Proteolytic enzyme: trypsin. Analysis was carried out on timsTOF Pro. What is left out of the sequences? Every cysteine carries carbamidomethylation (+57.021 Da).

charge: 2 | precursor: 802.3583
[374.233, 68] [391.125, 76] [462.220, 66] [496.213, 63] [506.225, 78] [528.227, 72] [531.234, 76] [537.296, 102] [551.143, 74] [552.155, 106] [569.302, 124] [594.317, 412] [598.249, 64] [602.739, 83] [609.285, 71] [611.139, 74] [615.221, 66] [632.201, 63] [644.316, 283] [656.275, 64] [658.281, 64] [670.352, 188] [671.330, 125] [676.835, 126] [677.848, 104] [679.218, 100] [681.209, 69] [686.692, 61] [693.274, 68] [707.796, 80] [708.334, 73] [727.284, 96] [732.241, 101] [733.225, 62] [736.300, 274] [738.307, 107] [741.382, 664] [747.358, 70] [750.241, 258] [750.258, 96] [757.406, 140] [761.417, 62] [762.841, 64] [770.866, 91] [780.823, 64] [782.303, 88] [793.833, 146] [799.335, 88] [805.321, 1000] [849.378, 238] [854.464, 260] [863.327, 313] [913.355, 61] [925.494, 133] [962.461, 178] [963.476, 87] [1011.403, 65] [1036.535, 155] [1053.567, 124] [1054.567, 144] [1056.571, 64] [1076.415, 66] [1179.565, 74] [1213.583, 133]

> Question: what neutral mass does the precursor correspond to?
It is 1602.702 Da, since (m/z − 1.00728) × 2 gives that value.

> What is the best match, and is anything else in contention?
DM(ox)QCQALFGYQVK
Estimated probability: 0.99
Competing matches: none found

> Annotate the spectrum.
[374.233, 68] [y3] [391.125, 76] [b3] [462.220, 66] [unknown] [496.213, 63] [internal FGYQ] [506.225, 78] [unknown] [528.227, 72] [unknown] [531.234, 76] [unknown] [537.296, 102] [y4] [551.143, 74] [b4] [552.155, 106] [unknown] [569.302, 124] [unknown] [594.317, 412] [y5] [598.249, 64] [unknown] [602.739, 83] [unknown] [609.285, 71] [unknown] [611.139, 74] [unknown] [615.221, 66] [unknown] [632.201, 63] [unknown] [644.316, 283] [unknown] [656.275, 64] [unknown] [658.281, 64] [unknown] [670.352, 188] [unknown] [671.330, 125] [y11++] [676.835, 126] [unknown] [677.848, 104] [unknown] [679.218, 100] [b5] [681.209, 69] [unknown] [686.692, 61] [unknown] [693.274, 68] [unknown] [707.796, 80] [unknown] [708.334, 73] [unknown] [727.284, 96] [unknown] [732.241, 101] [b6-H2O] [733.225, 62] [b6-NH3] [736.300, 274] [unknown] [738.307, 107] [unknown] [741.382, 664] [y6] [747.358, 70] [unknown] [750.241, 258] [unknown] [750.258, 96] [b6] [757.406, 140] [unknown] [761.417, 62] [unknown] [762.841, 64] [unknown] [770.866, 91] [unknown] [780.823, 64] [unknown] [782.303, 88] [unknown] [793.833, 146] [parent-NH3++] [799.335, 88] [b7-CH4SO] [805.321, 1000] [unknown] [849.378, 238] [unknown] [854.464, 260] [y7] [863.327, 313] [b7] [913.355, 61] [unknown] [925.494, 133] [y8] [962.461, 178] [unknown] [963.476, 87] [unknown] [1011.403, 65] [unknown] [1036.535, 155] [y9-NH3] [1053.567, 124] [y9] [1054.567, 144] [y9 isotope] [1056.571, 64] [unknown] [1076.415, 66] [unknown] [1179.565, 74] [unknown] [1213.583, 133] [y10]

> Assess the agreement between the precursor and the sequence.
From the calculated m/z, 802.3658, an error of -9.3 ppm follows.

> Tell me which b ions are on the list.
b3, b4, b5, b6 and b7.